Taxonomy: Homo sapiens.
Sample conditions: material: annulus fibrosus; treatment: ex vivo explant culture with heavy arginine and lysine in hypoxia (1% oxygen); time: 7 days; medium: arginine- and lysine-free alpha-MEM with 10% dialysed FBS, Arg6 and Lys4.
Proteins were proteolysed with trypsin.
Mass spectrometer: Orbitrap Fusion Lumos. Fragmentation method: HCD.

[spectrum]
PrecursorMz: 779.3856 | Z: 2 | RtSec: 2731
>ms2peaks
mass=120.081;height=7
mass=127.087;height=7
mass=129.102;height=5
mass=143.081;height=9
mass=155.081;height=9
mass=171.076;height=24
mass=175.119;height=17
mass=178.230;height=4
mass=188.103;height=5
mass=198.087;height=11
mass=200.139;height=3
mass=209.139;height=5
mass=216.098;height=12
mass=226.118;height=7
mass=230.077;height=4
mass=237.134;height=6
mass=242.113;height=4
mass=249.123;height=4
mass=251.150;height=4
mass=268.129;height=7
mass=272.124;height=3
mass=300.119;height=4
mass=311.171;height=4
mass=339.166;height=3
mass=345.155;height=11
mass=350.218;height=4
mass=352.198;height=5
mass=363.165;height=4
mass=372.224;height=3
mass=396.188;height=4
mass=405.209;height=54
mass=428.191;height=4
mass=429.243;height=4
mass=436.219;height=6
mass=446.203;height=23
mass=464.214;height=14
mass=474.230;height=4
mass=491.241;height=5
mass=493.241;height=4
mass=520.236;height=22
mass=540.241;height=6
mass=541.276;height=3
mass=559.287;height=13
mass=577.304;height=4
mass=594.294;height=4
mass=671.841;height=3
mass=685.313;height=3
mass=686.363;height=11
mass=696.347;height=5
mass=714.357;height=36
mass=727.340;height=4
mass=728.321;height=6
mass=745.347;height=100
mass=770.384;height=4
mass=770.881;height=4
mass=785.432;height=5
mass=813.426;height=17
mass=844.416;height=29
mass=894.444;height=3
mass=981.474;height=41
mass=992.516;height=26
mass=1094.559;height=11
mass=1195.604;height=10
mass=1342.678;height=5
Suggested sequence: (cam)-GTFTLHVPQDTER (prob. 0.70) or something else (prob. 0.30)
Measured neutral mass: 1556.757 Da
Identified fragments: 745.347 (y6) | 405.209 (y3) | 981.474 (y8) | 714.357 (b6) | 844.416 (y7) | 446.203 (b4-H2O) | 520.236 (y4) | 175.119 (y1) | 813.426 (b7) | 464.214 (b4) | 559.287 (b5-H2O) | 216.098 (b2) | 198.087 (b2-H2O) | 345.155 (b3-H2O) | 1094.559 (y9) | 686.363 (a6) | 1195.604 (y10) | 226.118 (internal PQ) | 120.081 (immonium F) | 237.134 (internal HV) | 728.321 (y6-NH3) | 436.219 (a4) | 1342.678 (y11) | 696.347 (b6-H2O) | 785.432 (a7) | 209.139 (internal HV-CO) | 491.241 (y8(2+)) | 352.198 (internal TLH) | 188.103 (a2) | 251.150 (internal LH) | 770.881 (prec-H2O(2+) M+1) | 727.340 (y6-H2O) | 363.165 (b3) | 770.384 (prec-H2O(2+)) | 350.218 (internal LHV) | 249.123 (internal TF) | 671.841 (y11(2+))